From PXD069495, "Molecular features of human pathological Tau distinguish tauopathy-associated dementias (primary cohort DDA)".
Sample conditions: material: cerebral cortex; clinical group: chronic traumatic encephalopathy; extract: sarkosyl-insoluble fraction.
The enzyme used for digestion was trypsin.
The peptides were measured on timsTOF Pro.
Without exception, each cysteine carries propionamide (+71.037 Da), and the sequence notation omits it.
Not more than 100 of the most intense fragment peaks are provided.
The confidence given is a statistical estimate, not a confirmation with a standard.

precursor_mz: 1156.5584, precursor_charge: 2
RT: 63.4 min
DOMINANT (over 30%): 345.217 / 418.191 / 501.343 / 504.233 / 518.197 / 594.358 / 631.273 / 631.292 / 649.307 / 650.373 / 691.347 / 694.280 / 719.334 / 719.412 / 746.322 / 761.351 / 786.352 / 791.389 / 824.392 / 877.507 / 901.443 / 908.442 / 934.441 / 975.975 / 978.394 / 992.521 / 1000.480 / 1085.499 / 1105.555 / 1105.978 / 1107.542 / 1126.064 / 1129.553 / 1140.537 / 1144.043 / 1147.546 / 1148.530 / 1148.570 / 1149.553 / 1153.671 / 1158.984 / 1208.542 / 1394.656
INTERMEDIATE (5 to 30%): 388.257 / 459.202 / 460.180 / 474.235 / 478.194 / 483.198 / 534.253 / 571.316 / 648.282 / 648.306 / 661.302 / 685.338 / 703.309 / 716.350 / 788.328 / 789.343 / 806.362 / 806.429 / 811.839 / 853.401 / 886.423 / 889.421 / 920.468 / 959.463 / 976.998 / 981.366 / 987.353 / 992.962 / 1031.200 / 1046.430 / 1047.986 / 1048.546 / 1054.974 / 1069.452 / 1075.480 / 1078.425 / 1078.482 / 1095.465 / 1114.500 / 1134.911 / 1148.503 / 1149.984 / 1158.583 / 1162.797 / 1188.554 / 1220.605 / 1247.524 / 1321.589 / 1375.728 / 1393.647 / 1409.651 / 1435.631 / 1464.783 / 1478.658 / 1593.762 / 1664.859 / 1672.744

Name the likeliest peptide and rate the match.
QGEYGLASICNGGGGASAM(+15.99)LIQK (99%)

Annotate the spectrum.
ion	m/z
y3	388.257
int(ICNG)	459.202
b4-H2O	460.180
b4	478.194
y4	501.343
b5-NH3	518.197
b6-NH3	631.273
b6	648.306
b7	719.334
y6	719.412
b8-NH3	789.343
b8	806.362
y7	806.429
y17-NH3^2	824.392
b9-H2O	901.443
y11	1048.546
b10-H2O	1075.480
y12	1105.555
precursor-H2O^2	1147.546
b12-NH3	1247.524
b13	1321.589
y14	1393.647
y14 13C	1394.656
b15	1435.631
y16	1593.762